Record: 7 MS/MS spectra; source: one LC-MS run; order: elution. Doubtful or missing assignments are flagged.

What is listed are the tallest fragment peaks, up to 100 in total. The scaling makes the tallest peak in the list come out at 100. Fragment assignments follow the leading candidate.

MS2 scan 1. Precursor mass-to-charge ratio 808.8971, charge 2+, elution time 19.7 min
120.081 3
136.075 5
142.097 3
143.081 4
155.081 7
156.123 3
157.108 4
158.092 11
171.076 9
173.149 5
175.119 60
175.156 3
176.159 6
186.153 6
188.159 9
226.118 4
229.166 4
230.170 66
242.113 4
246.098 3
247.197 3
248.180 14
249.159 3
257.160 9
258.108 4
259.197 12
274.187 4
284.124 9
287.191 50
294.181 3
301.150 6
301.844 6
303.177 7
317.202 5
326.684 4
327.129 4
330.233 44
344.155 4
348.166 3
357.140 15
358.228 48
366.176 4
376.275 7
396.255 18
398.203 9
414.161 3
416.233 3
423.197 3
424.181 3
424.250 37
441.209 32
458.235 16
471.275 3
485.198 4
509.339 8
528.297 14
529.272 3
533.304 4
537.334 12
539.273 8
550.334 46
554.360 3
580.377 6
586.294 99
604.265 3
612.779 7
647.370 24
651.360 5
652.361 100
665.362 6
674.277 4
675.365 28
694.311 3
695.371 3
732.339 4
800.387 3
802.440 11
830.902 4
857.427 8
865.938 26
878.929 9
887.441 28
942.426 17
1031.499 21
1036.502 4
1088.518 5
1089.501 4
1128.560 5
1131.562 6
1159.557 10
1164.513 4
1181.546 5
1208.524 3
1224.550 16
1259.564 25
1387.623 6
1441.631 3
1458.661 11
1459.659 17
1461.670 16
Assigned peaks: 175.12 = y1 +R; 458.24 = y4 +PGE; 529.27 = y5 +A; 586.29 = y6 +G; 942.43 = y10; 1089.50 = y11 +F; 1259.56 = y13 +P[Oxidation]G; 287.19 = b1 +[TMT6plex]-G; 358.23 = b2 +A; 471.28 = b3 +P[Oxidation]; 528.30 = b4 +G; 675.37 = b5 +F; 1031.50 = b9; 1088.52 = b10 +G; 1159.56 = b11 +A; 157.11 = y1-H2O; 158.09 = y1-NH3; 344.16 = y3-NH3; 441.21 = y4-NH3; 259.20 = a1; 330.23 = a2; 647.37 = a5; 1131.56 = a11; 800.39 = precursor-NH3++; 143.08 = int(P[Oxidation]G-CO); 155.08 = int(PG); 171.08 = int(P[Oxidation]G); 226.12 = int(GAP); 242.11 = int(AP[Oxidation]G); 284.12 = int(PGE); 357.14 = int(P[Oxidation]GAD); 414.16 = int(P[Oxidation]GADG); 485.20 = int(P[Oxidation]GADGA); 120.08 = F immonium; 230.17 = cleaved tag
Best match: [TMT6plex]-GAP[Oxidation]GFP[Oxidation]GADGAPGER (prob. 0.75); alternatively anything else (prob. 0.25)

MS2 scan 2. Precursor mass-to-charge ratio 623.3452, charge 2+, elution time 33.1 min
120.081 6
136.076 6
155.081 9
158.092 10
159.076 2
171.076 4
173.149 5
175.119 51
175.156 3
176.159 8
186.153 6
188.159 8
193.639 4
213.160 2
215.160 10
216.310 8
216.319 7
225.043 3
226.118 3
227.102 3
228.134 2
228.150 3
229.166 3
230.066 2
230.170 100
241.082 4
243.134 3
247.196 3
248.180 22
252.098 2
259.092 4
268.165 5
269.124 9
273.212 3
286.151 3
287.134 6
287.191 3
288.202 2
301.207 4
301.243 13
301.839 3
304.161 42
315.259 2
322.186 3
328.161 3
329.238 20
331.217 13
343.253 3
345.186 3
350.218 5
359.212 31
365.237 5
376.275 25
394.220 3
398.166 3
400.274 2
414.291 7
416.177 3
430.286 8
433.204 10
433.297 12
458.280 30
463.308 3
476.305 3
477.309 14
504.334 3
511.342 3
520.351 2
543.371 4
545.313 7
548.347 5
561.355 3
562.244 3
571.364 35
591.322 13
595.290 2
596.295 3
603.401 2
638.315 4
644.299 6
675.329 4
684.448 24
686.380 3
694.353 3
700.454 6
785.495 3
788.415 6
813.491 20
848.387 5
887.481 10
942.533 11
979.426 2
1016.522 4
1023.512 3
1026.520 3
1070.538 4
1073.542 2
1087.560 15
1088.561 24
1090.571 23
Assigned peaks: 175.12 = y1 +R; 304.16 = y2 +E; 433.20 = y3 +E; 562.24 = y4 +E; 675.33 = y5 +L; 788.42 = y6 +L; 887.48 = y7 +V; 359.21 = b1 +[TMT6plex]-E; 458.28 = b2 +V; 571.36 = b3 +L; 684.45 = b4 +L; 813.49 = b5 +E; 942.53 = b6 +E; 158.09 = y1-NH3; 286.15 = y2-H2O; 287.13 = y2-NH3; 416.18 = y3-NH3; 331.22 = a1; 430.29 = a2; 543.37 = a3; 785.50 = a5; 230.17 = cleaved tag
Best match: [TMT6plex]-EVLLEEER (prob. 0.90)
Modifications: a TMT 6/10/11-plex tag on the N-terminus; Explained intensity: 48%; Source protein: Paramyosin (A0A286QYA2); Termini: one end was not made by the enzyme

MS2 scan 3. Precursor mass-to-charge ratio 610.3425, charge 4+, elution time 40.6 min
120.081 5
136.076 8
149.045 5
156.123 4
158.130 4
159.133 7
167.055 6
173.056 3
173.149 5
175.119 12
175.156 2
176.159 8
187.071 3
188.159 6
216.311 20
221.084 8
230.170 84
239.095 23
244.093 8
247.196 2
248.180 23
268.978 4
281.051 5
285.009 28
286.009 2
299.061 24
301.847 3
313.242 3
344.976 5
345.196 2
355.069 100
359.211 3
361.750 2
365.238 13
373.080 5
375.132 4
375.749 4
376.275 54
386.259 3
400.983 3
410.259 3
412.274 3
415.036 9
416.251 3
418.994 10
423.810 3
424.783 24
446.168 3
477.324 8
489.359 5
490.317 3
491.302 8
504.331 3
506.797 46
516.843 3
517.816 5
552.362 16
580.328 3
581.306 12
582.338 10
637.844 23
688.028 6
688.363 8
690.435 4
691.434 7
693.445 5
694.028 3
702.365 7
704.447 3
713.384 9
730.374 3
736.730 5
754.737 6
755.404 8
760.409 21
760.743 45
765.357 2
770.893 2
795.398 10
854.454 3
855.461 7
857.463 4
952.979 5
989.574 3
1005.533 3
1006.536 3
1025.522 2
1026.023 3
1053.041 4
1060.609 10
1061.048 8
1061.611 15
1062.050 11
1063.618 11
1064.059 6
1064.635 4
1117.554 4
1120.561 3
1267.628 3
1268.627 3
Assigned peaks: 376.28 = y1 +K[TMT6plex]; 491.30 = y2 +D; 424.78 = y3++ +K[TMT6plex]; 517.82 = y5++ +AD; 582.34 = y6++ +E; 713.38 = y8++ +FD; 770.89 = y9++ +D; 375.75 = b2++ +[TMT6plex]-YK[TMT6plex]; 506.80 = b4++ +FD; 580.33 = b5++ +F; 637.84 = b6++ +D; 702.37 = b7++ +E; 795.40 = b9++ +AD; 688.03 = b11+++ +K[TMT6plex]D; 365.24 = a1; 120.08 = F immonium; 136.08 = Y immonium; 230.17 = cleaved tag; 688.36 = b11+++ M+1
Best match: [TMT6plex]-YK[TMT6plex]FDFDEADK[TMT6plex]DK[TMT6plex] with an M+1 precursor (prob. 0.99)
Modifications: a TMT 6/10/11-plex tag on the N-terminus, a TMT 6/10/11-plex tag on K2, a TMT 6/10/11-plex tag on K10 and a TMT 6/10/11-plex tag on K12; Explained intensity: 33%; Source protein: Calmodulin-like protein 3 (A0A565DC68)

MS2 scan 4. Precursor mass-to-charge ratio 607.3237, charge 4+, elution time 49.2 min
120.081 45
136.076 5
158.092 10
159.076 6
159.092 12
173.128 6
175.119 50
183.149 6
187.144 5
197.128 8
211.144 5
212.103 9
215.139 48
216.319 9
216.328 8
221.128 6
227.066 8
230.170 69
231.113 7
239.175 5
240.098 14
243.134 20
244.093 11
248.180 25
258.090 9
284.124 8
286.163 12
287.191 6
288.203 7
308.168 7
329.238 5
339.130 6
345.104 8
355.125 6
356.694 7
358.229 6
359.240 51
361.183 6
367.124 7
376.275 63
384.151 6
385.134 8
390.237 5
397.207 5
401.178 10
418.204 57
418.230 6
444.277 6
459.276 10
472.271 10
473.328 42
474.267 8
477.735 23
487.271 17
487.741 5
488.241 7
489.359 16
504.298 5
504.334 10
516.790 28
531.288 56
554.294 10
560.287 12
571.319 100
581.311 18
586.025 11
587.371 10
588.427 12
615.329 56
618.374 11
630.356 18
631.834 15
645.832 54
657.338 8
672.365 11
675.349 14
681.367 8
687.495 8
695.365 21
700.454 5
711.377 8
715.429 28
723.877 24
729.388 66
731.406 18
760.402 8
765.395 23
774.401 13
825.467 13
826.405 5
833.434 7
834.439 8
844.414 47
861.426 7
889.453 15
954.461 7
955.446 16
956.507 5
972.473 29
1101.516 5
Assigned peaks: 175.12 = y1 +R; 361.18 = y3 +GE; 418.20 = y4 +G; 531.29 = y5 +L; 630.36 = y6 +V; 731.41 = y7 +T; 560.29 = b3 +[TMT6plex]-TND; 459.28 = b4++ +K[TMT6plex]; 516.79 = b5++ +D; 581.31 = b6++ +E; 645.83 = b7++ +E; 695.37 = b8++ +V; 723.88 = b9++ +G; 774.40 = b10++ +T; 158.09 = y1-NH3; 401.18 = y4-NH3; 765.40 = b10-H2O++; 889.45 = b12-H2O++; 244.09 = int(GGE); 120.08 = F immonium; 230.17 = cleaved tag
Best match: [TMT6plex]-TNDK[TMT6plex]DEEVGTFTVLGGER with an M+1 precursor (prob. 0.99)
Modifications: a TMT 6/10/11-plex tag on the N-terminus and a TMT 6/10/11-plex tag on K4; Explained intensity: 33%; Source protein: Hemocyanin type 2 (A0A7R6MNQ8)

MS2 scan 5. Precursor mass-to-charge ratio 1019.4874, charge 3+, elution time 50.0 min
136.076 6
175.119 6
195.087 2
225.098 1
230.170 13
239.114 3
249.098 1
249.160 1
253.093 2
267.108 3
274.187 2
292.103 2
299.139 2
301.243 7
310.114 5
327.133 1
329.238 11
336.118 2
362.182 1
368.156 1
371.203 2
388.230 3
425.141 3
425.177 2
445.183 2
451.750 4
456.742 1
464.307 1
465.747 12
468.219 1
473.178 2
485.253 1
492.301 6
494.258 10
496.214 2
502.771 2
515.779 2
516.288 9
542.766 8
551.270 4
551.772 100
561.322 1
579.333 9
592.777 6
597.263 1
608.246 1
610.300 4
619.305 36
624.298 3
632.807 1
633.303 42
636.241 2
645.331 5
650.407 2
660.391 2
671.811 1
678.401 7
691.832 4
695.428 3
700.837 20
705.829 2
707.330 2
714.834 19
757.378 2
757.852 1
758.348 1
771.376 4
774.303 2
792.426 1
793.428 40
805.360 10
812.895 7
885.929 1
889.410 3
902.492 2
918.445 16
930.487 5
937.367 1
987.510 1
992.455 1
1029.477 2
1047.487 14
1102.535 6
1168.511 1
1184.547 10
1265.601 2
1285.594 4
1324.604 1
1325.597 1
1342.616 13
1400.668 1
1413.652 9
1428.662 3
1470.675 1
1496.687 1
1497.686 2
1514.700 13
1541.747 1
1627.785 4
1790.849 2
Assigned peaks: 175.12 = y1 +R; 274.19 = y2 +V; 388.23 = y3 +N; 516.29 = y4 +Q; 645.33 = y5 +E; 805.36 = y6 +C[Carbamidomethyl]; 918.45 = y7 +L; 1047.49 = y8 +E; 1184.55 = y9 +H; 592.78 = y9++; 1285.59 = y10 +T; 1342.62 = y11 +G; 671.81 = y11++; 1413.65 = y12 +A; 707.33 = y12++; 1514.70 = y13 +T; 757.85 = y13++; 1627.79 = y14 +I; 1790.85 = y15 +Y; 329.24 = b1 +[TMT6plex]-V; 492.30 = b2 +Y; 579.33 = b3 +S; 678.40 = b4 +V; 793.43 = b5 +D; 930.49 = b6 +H; 465.75 = b6++; 987.51 = b7 +G; 494.26 = b7++; 1102.54 = b8 +D; 551.77 = b8++; 1265.60 = b9 +Y; 633.30 = b9++; 1428.66 = b10 +Y; 714.83 = b10++; 1541.75 = b11 +I; 771.38 = b11++; 885.93 = b14++ +TAG; 371.20 = y3-NH3; 1029.48 = y8-H2O; 1324.60 = y11-H2O; 1325.60 = y11-NH3; 1496.69 = y13-H2O; 1497.69 = y13-NH3; 561.32 = b3-H2O; 660.39 = b4-H2O; 456.74 = b6-H2O++; 485.25 = b7-H2O++; 542.77 = b8-H2O++; 624.30 = b9-H2O++; 705.83 = b10-H2O++; 812.90 = b12-H2O++; 301.24 = a1; 464.31 = a2; 650.41 = a4; 902.49 = a6; 1400.67 = a10; 195.09 = int(HG); 225.10 = int(DH-CO); 239.11 = int(TH); 249.10 = int(HE-H2O); 253.09 = int(DH); 267.11 = int(HE); 299.14 = int(YY-CO); 310.11 = int(DHG); 327.13 = int(YY); 336.12 = int(GDY); 368.16 = int(THE); 425.14 = int(DHGD); 425.18 = int(GTHE); 473.18 = int(HGDY); 136.08 = Y immonium; 230.17 = cleaved tag; 758.35 = y13++ M+1
Best match: [TMT6plex]-VYSVDHGDYYITAGTHELC[Carbamidomethyl]EQNVR with an M+1 precursor (prob. 0.99)
Modifications: a TMT 6/10/11-plex tag on the N-terminus and carbamidomethylation on C19; Explained intensity: 83%; Source protein: Hemocyanin type 1 (A0A7R6RYX0)

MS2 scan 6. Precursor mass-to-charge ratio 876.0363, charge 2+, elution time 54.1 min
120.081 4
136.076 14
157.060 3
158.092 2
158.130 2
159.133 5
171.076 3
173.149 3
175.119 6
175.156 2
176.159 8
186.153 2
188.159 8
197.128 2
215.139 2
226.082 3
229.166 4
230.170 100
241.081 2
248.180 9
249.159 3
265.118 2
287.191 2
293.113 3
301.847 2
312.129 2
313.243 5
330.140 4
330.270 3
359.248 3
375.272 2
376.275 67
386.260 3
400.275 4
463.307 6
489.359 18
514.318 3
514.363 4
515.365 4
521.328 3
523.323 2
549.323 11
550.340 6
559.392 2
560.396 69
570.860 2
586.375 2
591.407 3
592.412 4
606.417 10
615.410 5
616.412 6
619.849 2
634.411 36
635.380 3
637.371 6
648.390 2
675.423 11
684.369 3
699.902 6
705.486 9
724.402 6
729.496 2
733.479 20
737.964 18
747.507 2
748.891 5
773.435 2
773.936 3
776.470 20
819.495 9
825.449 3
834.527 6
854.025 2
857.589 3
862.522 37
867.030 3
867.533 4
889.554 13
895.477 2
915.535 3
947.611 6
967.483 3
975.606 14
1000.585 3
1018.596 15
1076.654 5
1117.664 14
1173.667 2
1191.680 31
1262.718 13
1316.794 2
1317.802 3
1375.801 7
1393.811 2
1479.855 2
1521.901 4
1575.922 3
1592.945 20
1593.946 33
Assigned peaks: 376.28 = y1 +K[TMT6plex]; 489.36 = y2 +L; 560.40 = y3 +A; 675.42 = y4 +D; 776.47 = y5 +T; 889.55 = y6 +I; 1018.60 = y7 +E; 1117.66 = y8 +V; 737.96 = y9++ +K[TMT6plex]; 819.50 = y10++ +Y; 634.41 = b3 +LYK[TMT6plex]; 733.48 = b4 +V; 862.52 = b5 +E; 975.61 = b6 +I; 1076.65 = b7 +T; 1191.68 = b8 +D; 1262.72 = b9 +A; 1375.80 = b10 +L; 359.25 = y1-NH3; 1000.59 = y7-H2O; 1173.67 = b8-H2O; 249.16 = a2; 606.42 = a3; 705.49 = a4; 834.53 = a5; 947.61 = a6; 867.03 = precursor-H2O++; 197.13 = int(IT-H2O); 215.14 = int(IT); 521.33 = int(YK[TMT6plex]); 586.38 = int(K[TMT6plex]VE); 136.08 = Y immonium; 230.17 = cleaved tag; 867.53 = precursor-H2O++ M+1
Best match: LYK[TMT6plex]VEITDALK[TMT6plex] (prob. 0.99)
Modifications: a TMT 6/10/11-plex tag on K3 and a TMT 6/10/11-plex tag on K11; Explained intensity: 67%; Source protein: Hemocyanin type 1 (A0A7R6RYX0)

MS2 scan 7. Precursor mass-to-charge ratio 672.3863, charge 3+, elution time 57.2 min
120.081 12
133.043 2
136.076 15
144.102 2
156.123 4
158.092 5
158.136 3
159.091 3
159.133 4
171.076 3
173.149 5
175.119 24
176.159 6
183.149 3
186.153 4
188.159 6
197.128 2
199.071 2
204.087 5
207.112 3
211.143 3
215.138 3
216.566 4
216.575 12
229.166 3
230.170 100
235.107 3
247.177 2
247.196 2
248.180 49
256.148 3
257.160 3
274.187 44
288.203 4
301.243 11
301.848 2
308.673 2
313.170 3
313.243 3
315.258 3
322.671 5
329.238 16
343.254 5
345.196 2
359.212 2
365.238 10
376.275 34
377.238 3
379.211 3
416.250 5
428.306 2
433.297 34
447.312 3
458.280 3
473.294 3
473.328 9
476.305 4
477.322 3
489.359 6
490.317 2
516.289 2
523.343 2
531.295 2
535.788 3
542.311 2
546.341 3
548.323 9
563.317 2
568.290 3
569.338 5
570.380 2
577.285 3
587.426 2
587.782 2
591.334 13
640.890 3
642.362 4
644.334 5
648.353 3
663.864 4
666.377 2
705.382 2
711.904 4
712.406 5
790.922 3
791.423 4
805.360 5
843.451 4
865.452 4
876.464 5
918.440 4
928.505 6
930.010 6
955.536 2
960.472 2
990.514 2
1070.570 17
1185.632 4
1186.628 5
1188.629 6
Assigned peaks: 376.28 = y1 +K[TMT6plex]; 433.30 = y2 +G; 548.32 = y3 +D; 569.34 = y6++ +MTK[TMT6plex]; 711.90 = y9++ +GID; 329.24 = b1 +[TMT6plex]-V; 476.31 = b2 +F; 591.33 = b3 +D; 648.35 = b4 +G; 876.46 = b6 +ID; 790.92 = b10++; 531.30 = y3-NH3; 301.24 = a1; 705.38 = int(DMTK[TMT6plex]); 120.08 = F immonium; 230.17 = cleaved tag; 712.41 = y9++ M+1; 791.42 = b10++ M+1
Best match: [TMT6plex]-VFDGIDMTK[TMT6plex]DGK[TMT6plex] with an M+2 precursor (prob. 0.99)
Modifications: a TMT 6/10/11-plex tag on the N-terminus, a TMT 6/10/11-plex tag on K9 and a TMT 6/10/11-plex tag on K12; Explained intensity: 38%; Source protein: Calmodulin-like protein 3 (A0A565DC68)

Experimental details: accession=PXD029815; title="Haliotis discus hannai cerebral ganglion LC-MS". Taxon: Haliotis discus hannai. Sample details: run type: fraction series; material: cerebral ganglion; time of day: 00:00 (group D) and 12:00 (group L) mixed in TMT set. Protein digestion was performed with trypsin. Run on LTQ FT, fragmented with HCD.